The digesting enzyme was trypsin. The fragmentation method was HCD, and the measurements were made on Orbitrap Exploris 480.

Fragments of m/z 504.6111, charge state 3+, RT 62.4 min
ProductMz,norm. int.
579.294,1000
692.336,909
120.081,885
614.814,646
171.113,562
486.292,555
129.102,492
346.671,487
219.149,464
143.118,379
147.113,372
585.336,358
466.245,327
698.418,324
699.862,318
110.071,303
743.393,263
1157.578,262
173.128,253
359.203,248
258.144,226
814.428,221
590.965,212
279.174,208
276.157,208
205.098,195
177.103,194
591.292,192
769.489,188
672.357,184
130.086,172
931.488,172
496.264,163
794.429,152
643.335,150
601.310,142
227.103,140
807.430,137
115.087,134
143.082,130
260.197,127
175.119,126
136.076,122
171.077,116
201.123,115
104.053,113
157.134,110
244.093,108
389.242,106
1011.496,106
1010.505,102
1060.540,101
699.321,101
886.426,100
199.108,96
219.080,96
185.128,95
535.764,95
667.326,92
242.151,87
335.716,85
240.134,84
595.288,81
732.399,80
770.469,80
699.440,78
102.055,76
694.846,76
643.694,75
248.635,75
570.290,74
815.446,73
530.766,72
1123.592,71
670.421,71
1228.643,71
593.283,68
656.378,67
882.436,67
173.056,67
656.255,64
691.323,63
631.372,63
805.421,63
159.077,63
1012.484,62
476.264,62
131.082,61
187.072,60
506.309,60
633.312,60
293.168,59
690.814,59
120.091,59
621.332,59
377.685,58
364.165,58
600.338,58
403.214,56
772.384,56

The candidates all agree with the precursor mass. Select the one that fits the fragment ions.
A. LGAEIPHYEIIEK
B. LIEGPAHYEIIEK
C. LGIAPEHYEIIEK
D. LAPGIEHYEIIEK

Choose C, LGIAPEHYEIIEK.

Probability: 0.90
Peak annotations:
  147.113 y1 +K
  276.157 y2 +E
  389.242 y3 +I
  631.372 y5 +EI
  794.429 y6 +Y
  931.488 y7 +H
  466.245 y7²⁺
  1060.540 y8 +E
  530.766 y8²⁺
  1157.578 y9 +P
  579.294 y9²⁺
  1228.643 y10 +A
  614.814 y10²⁺
  699.862 y12²⁺ +GI
  171.113 b2 +LG
  1010.505 b9
  1123.592 b10 +I
  129.102 y1-H2O
  130.086 y1-NH3
  258.144 y2-H2O
  570.290 y9-H2O²⁺
  143.118 a2
  242.151 int(GIA)
  364.165 int(PEH)
  102.055 imm(E)
  110.071 imm(H)
  136.076 imm(Y)
Probable co-eluting peptide: TVREVLAAADPELK (3+), giving b2 201.123, y2 260.197, y4 486.292, b5 585.336, y6 672.357, b6 698.418, y7 743.393, y8 814.428